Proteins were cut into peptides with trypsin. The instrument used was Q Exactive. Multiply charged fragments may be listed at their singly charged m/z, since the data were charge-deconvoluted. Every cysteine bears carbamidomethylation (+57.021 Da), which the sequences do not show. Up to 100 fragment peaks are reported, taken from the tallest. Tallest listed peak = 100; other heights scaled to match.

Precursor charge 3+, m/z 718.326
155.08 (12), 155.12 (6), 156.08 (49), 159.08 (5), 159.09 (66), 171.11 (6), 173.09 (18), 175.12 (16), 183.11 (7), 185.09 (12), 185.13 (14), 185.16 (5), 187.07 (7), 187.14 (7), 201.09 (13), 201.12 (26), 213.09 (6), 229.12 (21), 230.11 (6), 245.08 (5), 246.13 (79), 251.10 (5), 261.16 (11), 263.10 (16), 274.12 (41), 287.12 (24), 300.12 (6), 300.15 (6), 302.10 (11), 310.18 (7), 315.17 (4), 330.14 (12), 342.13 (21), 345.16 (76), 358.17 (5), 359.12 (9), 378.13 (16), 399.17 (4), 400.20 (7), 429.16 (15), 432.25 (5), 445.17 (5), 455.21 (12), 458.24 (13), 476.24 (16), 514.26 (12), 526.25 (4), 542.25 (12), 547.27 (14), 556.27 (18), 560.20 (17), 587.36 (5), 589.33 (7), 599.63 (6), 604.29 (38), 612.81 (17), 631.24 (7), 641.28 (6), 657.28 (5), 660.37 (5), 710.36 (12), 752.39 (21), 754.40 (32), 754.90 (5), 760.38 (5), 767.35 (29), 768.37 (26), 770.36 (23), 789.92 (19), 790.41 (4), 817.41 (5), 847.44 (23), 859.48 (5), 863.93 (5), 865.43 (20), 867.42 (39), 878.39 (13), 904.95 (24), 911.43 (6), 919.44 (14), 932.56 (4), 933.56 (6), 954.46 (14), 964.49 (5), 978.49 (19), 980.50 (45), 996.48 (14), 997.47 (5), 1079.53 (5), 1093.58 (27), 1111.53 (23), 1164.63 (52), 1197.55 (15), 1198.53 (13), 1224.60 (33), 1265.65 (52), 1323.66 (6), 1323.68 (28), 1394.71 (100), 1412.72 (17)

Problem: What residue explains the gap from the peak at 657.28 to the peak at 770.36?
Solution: The observed gap, 113.08, agrees with the residue mass of leucine or isoleucine (L/I), 113.08.

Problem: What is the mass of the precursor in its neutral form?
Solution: It is 2151.956 Da, since (m/z − 1.00728) × 3 gives that value.

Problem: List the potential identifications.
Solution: VESPDELWGGSTQYGFLMH (high, 99%)

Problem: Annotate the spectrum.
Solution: 156.08 is y1, 287.12 is y2, 400.20 is y3, 547.27 is y4, 604.29 is y5, 767.35 is y6, 996.48 is y8, 542.25 is y9++, 1197.55 is y11, 229.12 is b2, 657.28 is b6, 770.36 is b7, 878.39 is y7-NH3, 201.12 is a2, 300.12 is internal-SPD, 342.13 is internal-PDE, 429.16 is internal-ESPD, 159.09 is imm W

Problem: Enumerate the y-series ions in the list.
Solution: y1, y2, y3, y4, y5, y6, y8, y9 and y11.

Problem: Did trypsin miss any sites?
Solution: Zero.

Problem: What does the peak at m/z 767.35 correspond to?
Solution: The annotation at m/z 767.35 is y6, which stands for the last 6 residues (YGFLMH), charge 1+.

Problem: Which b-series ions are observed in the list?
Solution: b2, b6 and b7.